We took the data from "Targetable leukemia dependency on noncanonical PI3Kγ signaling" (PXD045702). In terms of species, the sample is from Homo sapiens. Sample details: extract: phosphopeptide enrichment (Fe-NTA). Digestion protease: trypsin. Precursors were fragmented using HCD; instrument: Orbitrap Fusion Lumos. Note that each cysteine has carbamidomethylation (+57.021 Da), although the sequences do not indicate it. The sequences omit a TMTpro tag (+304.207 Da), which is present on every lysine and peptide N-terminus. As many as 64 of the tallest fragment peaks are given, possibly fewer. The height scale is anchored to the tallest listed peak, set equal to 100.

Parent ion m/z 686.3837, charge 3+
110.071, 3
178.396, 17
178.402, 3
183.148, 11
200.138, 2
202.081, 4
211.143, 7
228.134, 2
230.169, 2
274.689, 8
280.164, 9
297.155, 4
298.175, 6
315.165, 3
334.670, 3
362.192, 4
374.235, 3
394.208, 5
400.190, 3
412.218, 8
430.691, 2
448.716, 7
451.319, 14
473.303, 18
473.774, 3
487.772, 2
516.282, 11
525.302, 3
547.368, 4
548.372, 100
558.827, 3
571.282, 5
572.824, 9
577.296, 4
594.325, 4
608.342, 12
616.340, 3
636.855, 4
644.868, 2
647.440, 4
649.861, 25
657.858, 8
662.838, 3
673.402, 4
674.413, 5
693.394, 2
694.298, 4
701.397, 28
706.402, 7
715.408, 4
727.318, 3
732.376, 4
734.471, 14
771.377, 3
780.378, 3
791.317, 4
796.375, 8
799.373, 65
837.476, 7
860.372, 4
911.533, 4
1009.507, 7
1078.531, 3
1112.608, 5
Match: S[+79.9663]VPMPLSNISVPK
Confidence in the match: 99%
Chemical formula: C77[13C]14H156N17[15N]4O27PS
Intensity explained: 62%
Cleavages seen: 7 of 12
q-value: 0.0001
Taxon: Homo sapiens
Precursor neutral mass: 2056.129 Da
Identified fragments: 183.148 is internal-PL-CO, 200.138 is internal-NI-CO, 202.081 is internal-SN, 211.143 is internal-PL, 228.134 is internal-NI, 274.689 is y2++, 280.164 is internal-PLS-H2O, 297.155 is internal-LSN-H2O, 298.175 is internal-PLS, 315.165 is internal-LSN, 412.218 is internal-PLSN, 451.319 is y1, 473.303 is b2-H3PO4, 525.302 is internal-PLSNI, 548.372 is y2, 571.282 is b2, 647.440 is y3, 701.397 is b4-H3PO4, 734.471 is y4, 771.377 is a4, 799.373 is b4, 911.533 is b6-H3PO4, 1009.507 is b6, 1078.531 is b7-H2O, 1112.608 is b8-H3PO4